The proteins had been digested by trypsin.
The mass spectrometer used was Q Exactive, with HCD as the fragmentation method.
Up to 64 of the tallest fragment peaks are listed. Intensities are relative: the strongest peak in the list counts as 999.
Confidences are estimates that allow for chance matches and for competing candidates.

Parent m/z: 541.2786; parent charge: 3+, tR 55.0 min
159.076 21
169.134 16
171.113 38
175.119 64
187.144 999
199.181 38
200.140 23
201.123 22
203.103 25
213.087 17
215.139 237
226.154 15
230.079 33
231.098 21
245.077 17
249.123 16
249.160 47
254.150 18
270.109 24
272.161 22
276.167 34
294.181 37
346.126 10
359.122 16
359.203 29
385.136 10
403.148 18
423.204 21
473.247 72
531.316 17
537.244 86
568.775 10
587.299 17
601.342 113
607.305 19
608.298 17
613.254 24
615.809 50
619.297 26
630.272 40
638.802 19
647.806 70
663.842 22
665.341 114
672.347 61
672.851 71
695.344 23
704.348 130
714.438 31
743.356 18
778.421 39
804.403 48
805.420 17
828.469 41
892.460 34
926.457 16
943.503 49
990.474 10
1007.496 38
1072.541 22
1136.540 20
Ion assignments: 159.08 is GT internal, 171.11 is LG internal, 175.12 is y(1), 187.14 is a(2), 203.10 is y(3)-H2O^2+, 213.09 is TE-H2O internal, 215.14 is b(2), 230.08 is DN internal, 231.10 is TE internal, 245.08 is ED internal, 254.15 is LGT-H2O internal, 272.16 is LGT internal, 276.17 is y(2), 346.13 is TED internal, 359.12 is EDN internal, 359.20 is y(3)-CH4SO, 403.15 is GTED internal, 423.20 is y(3), 473.25 is y(4)-CH4SO, 537.24 is y(4), 568.78 is y(9)^2+, 587.30 is y(10)-CH4SO^2+, 601.34 is y(5)-CH4SO, 615.81 is y(11)-CH4SO^2+, 619.30 is y(10)^2+, 638.80 is y(11)-H2O^2+, 647.81 is y(11)^2+, 665.34 is y(5), 672.35 is y(12)-CH4SO^2+, 672.85 is y(12)-CH4SO^2+ isotope, 695.34 is y(12)-H2O^2+, 704.35 is y(12)^2+, 778.42 is y(6), 828.47 is y(7)-CH4SO, 892.46 is y(7), 943.50 is y(8)-CH4SO, 990.47 is y(8)-NH3, 1007.50 is y(8), 1072.54 is y(9)-CH4SO, 1136.54 is y(9)
Ranked matches:
1. TILGTEDNIKNM[Oxidation]TR (secure, 99%)
Modifications: oxidation on M12
Formula: C66H116N20O25S
Precursor mass error: -0.1 ppm
Share of listed intensity explained: 84%
Backbone bonds with an ion: 12 of 13
Measured neutral mass: 1620.814 Da
Order taken from the database: T1-I2